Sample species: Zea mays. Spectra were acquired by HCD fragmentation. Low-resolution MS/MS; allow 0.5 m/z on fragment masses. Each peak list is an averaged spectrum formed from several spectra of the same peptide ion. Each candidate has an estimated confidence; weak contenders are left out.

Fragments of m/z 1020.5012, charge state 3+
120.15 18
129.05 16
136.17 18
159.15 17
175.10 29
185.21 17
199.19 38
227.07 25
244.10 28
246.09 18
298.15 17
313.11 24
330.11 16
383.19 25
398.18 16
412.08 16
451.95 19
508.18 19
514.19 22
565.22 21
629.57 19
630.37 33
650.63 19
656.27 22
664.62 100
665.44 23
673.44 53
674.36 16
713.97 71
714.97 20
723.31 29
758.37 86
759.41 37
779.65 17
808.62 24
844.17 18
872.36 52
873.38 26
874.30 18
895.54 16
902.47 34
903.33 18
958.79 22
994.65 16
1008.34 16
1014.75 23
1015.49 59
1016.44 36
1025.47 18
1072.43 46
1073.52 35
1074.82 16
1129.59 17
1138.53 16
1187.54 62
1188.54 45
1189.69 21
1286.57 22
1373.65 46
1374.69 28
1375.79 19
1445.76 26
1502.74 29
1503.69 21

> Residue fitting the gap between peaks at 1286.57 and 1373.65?
That is a gap of 87.08, so it matches serine (S) (residue mass 87.03).

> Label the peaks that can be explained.
y1 = 175.10 | y2 = 246.09 | y3 = 383.19 | y4 = 514.19 | y6 = 758.37 | y7 = 872.36 | y9 = 1072.43 | y10 = 1187.54 | y11 = 1286.57 | y12 = 1373.65 | y13 = 1502.74 | y14(2+) = 808.62 | y25(3+) = 958.79 | b8 = 902.47 | b8(2+) = 451.95 | b9 = 1015.49 | b9(2+) = 508.18 | b10 = 1129.59 | b10(2+) = 565.22 | b12(2+) = 673.44 | b13(2+) = 723.31 | b14(2+) = 779.65 | b15(2+) = 844.17 | b18(2+) = 994.65 | imm(F) = 120.15 | imm(Y) = 136.17 | y6 M+1 = 759.41 | y7 M+1 = 873.38 | b8 M+1 = 903.33 | b9 M+1 = 1016.44 | y9 M+1 = 1073.52 | y10 M+1 = 1188.54 | y12 M+1 = 1374.69 | y13 M+1 = 1503.69

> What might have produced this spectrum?
KGHSYSEIINESVIESVDSLNPFMHAR (secure)